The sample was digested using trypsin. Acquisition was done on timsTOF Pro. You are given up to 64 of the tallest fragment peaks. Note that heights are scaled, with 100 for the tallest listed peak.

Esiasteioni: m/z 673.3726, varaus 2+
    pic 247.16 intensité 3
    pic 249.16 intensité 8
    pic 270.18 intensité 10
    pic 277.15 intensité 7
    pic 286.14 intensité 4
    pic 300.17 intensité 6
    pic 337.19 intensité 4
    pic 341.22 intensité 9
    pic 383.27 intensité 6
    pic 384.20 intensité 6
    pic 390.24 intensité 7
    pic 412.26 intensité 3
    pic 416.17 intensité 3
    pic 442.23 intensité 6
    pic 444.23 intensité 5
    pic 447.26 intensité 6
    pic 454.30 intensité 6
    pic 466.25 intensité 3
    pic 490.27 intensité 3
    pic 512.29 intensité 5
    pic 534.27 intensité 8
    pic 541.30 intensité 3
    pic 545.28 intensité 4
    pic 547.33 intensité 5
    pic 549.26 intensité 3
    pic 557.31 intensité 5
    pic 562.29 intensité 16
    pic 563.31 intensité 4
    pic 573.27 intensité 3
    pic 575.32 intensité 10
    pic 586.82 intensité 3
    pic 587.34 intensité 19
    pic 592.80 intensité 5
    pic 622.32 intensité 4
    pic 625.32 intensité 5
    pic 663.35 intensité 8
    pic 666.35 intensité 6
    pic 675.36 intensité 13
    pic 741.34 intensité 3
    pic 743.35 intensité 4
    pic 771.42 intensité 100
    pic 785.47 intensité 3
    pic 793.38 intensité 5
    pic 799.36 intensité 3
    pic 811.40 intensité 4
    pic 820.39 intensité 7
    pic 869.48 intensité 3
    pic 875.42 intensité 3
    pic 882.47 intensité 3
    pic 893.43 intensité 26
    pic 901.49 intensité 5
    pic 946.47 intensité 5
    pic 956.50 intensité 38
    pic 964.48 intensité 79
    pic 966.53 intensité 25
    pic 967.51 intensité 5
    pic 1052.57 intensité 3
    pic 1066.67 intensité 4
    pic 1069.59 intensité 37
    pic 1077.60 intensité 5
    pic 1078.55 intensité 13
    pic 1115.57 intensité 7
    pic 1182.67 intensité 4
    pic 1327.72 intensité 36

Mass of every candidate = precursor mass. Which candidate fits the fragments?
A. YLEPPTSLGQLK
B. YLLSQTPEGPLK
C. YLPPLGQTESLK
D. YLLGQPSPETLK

Option D.

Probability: 99%
Labelled peaks:
771.42: y7
956.50: y9
1069.59: y10
587.34: y5
575.32: b5
249.16: a2
277.15: b2
390.24: b3
447.26: b4
625.32: internal PSPETL
557.31: b5-18
1182.67: y11
882.47: y8-17
1052.57: y10-17
Probably mixed in: GVIIATETPNGFK/2 at m/z 673.87, with b3 270.18, b5 454.30, y5 562.29, y6 663.35, y8 893.43